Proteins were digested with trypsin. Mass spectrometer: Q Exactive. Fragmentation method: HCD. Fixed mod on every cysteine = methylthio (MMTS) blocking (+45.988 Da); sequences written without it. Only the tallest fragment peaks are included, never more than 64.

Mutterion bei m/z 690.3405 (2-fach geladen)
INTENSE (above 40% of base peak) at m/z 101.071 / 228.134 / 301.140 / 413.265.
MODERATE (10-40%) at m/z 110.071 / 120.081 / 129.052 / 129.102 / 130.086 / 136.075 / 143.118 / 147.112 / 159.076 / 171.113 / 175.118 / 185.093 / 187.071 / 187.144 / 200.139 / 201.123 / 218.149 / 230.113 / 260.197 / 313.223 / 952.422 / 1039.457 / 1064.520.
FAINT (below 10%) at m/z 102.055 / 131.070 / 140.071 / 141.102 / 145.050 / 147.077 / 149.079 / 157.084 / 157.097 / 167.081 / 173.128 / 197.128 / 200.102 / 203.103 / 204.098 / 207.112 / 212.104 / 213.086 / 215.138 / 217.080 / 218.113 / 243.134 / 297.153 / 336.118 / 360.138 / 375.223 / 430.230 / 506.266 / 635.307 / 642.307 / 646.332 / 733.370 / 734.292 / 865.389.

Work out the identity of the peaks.
y1 = 147.112; y2 = 260.197; y3 = 375.223; y4 = 506.266; y5 = 635.307; y7 = 865.389; y8 = 952.422; y9 = 1039.457; b2 = 171.113; b3 = 228.134; y1-18 = 129.102; y1-17 = 130.086; a2 = 143.118; a3 = 200.139; internal TEE = 360.138; E immonium = 102.055

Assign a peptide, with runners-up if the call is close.
LGGISSTEEMDLK
Estimated confidence: very high, 99%